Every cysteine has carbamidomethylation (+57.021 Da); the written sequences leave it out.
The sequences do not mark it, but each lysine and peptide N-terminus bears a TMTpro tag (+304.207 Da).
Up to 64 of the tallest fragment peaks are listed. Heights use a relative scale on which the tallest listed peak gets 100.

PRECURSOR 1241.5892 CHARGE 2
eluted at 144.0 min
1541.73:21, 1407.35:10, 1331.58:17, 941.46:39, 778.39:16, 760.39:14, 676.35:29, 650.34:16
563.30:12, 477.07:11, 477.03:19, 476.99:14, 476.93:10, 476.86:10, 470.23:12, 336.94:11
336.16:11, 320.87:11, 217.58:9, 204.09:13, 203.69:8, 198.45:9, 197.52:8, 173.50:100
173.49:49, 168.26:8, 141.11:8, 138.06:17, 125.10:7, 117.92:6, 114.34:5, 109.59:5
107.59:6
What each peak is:
676.35 → y5
1331.58 → y12
1541.73 → y14 +PL
563.30 → b2 +EE
650.34 → b3 +S
778.39 → b4 +Q
941.46 → b5 +Y
760.39 → b4-H2O
Top candidate: EESQYPLGGPEAEDQMLER, 90%
Formula: C99[13C]7H165N25[15N]2O39S | Mass error: -0.6 ppm | Order taken from the database: E1-E2, P6-L7, G8-D14, Q15-R19

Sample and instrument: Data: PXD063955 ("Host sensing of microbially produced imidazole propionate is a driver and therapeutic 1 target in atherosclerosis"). The sample was sourced from Mus musculus. Proteolytic enzyme: trypsin. The mass spectrometer used was Orbitrap Fusion, with HCD as the fragmentation method.